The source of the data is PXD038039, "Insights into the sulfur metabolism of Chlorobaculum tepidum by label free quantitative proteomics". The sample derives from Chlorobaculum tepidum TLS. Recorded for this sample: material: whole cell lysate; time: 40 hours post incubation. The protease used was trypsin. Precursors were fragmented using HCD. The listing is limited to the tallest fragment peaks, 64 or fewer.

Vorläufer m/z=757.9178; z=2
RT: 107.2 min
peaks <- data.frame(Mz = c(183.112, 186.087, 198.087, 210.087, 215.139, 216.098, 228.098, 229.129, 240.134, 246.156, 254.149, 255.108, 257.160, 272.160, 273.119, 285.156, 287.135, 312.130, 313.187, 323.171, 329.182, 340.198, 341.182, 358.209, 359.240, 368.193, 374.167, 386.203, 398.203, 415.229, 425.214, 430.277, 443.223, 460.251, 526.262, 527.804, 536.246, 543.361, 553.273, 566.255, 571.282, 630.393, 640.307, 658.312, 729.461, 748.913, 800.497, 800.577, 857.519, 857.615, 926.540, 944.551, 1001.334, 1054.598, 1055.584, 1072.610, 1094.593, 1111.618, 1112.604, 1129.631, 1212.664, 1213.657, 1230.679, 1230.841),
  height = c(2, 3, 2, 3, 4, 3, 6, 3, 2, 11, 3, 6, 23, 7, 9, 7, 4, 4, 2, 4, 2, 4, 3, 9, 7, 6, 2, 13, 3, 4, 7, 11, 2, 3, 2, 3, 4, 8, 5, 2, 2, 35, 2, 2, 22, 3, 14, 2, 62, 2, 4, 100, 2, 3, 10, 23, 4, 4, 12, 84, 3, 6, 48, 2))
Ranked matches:
#1 GGGLTGQSGAVSLAIAR 0.99
Precursor error: -0.1 ppm
Share of listed intensity explained: 92%
Bond coverage: 12 of 16
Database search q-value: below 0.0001
Protein match: Small ribosomal subunit protein uS9 (rpsI, Q8KBK5)
Location: 68-84
Protein's organism: Chlorobaculum tepidum
Precursor neutral mass: 1513.821 Da
Order not fixed by the main ion series: G1-L4, A16-R17
Peaks accounted for: 944.551 is y(10); 1129.631 is y(12); 857.519 is y(9); 1230.679 is y(13); 630.393 is y(6); 257.160 is a(4); 1072.610 is y(11); 729.461 is y(7); 800.497 is y(8); 386.203 is b(5); 1112.604 is y(12)-NH3; 430.277 is y(4); 246.156 is y(2); 1055.584 is y(11)-NH3; 358.209 is a(5); 273.119 is int. GQS; 543.361 is y(5); 285.156 is b(4); 359.240 is y(3); 272.160 is int. GLT; 425.214 is b(6)-H2O; 368.193 is b(5)-H2O; 255.108 is int. GQS-H2O; 1213.657 is y(13)-NH3; 553.273 is b(7)-H2O; 287.135 is int. TGQ; 1111.618 is y(12)-H2O; 926.540 is y(10)-H2O; 215.139 is int. LT; 415.229 is a(6); 186.087 is int. GQ; 1054.598 is y(11)-H2O; 1212.664 is y(13)-H2O; 216.098 is int. QS; 527.804 is y(11)-H2O 2+; 748.913 is parent-H2O 2+; 254.149 is int. GLT-H2O; 229.129 is y(2)-NH3; 571.282 is b(7); 658.312 is b(8); 443.223 is b(6); 329.182 is int. GGLT; 640.307 is b(8)-H2O; 198.087 is int. QS-H2O; 374.167 is int. TGQS